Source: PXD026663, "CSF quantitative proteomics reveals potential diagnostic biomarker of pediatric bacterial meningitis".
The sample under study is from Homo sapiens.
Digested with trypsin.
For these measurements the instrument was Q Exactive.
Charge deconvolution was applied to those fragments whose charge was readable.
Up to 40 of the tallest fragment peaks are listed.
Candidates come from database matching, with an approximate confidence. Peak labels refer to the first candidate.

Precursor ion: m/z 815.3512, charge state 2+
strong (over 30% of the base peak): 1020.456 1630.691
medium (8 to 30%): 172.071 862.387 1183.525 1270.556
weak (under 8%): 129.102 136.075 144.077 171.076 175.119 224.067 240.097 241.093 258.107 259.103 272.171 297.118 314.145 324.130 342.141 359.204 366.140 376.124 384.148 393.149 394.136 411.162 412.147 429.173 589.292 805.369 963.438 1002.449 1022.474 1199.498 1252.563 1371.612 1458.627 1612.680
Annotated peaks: 1020.456 = y10; 1183.525 = y11; 862.387 = y8; 1270.556 = y12; 172.071 = b2; 963.438 = y9; 342.141 = b4-H2O; 359.204 = y3; 241.093 = b3-H2O; 1002.449 = y10-H2O; 272.171 = y2; 805.369 = y7; 429.173 = b5-H2O; 175.119 = y1; 589.292 = y5; 1371.612 = y13; 144.077 = a2; 259.103 = b3; 136.075 = Imm-Y; 1458.627 = y14
Possible peptides:
  (cam)-GGSTSYGTGSETESPR, probability 65%
Neutral mass: 1628.688 Da